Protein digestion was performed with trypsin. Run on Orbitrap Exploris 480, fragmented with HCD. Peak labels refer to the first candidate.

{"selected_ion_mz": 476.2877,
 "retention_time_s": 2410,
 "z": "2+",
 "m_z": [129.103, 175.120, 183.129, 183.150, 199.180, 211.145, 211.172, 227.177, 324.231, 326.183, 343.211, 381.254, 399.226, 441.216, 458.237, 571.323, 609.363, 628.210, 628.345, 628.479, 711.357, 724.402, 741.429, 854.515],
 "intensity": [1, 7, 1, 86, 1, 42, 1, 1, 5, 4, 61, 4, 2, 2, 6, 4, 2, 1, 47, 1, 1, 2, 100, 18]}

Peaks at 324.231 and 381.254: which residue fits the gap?
The match is glycine (G): gap 57.023, residue mass 57.021.

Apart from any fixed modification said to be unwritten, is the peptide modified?
No, nothing to report.

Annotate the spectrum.
175.120: y1, 183.150: a2, 199.180: int. IL-CO, 211.145: b2, 227.177: int. IL, 324.231: b3, 326.183: y3-NH3, 343.211: y3, 381.254: b4, 399.226: int. LGID, 441.216: y4-NH3, 458.237: y4, 571.323: y5, 609.363: b6, 628.345: y6, 724.402: y7-NH3, 741.429: y7, 854.515: y8

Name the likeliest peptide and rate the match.
#1 PILGIDPAR (confidence 99%)

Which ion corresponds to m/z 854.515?
What appears at m/z 854.515 is y8, namely the last 8 residues (ILGIDPAR), charge 1+.

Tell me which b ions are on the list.
b2, b3, b4 and b6.

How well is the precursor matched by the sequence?
A theoretical m/z of 476.2847 puts the error at +6.2 ppm.

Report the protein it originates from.
Hydrogenase iron-sulfur subunit (C3Y92_00570, A0A4P6HF81, Solidesulfovibrio carbinolicus), residues 96 to 104.